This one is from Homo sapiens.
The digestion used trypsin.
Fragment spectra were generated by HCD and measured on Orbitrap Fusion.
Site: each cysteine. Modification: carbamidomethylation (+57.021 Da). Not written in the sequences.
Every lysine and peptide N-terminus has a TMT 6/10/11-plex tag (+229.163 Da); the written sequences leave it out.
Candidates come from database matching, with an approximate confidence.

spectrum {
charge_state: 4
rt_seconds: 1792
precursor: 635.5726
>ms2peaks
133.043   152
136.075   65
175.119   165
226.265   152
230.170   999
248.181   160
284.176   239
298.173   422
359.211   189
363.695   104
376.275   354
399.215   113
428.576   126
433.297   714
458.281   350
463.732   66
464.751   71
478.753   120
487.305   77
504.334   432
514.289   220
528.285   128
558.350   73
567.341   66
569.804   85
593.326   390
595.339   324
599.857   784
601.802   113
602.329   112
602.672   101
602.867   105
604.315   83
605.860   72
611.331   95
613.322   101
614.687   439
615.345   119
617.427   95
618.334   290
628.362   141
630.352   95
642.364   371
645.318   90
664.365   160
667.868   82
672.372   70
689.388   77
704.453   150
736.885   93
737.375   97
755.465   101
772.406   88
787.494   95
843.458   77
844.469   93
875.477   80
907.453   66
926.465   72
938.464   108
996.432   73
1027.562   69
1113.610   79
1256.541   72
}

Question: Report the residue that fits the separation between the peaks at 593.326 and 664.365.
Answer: The observed gap, 71.039, agrees with the residue mass of alanine (A), 71.037.

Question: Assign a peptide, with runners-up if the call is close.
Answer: {"EVHMAEKPYGCDACGK": 0.99}

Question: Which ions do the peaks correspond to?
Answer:
230.170,cleaved tag
433.297,y2
298.173,b3 2+
593.326,y3
642.364,b7 2+
376.275,y1
458.281,b2
595.339,b3
359.211,b1
664.365,y4
133.043,immonium C(cam)
428.576,b7 3+
399.215,b5 2+
938.464,b12 2+
363.695,b4 2+
772.406,b9 2+
689.388,int(MAEK)
996.432,y7
926.465,b6
1256.541,y9
463.732,b6 2+
907.453,y12 2+
567.341,a3
136.075,immonium Y

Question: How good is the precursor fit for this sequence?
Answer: Expected m/z 635.5732; deviation -1.0 ppm.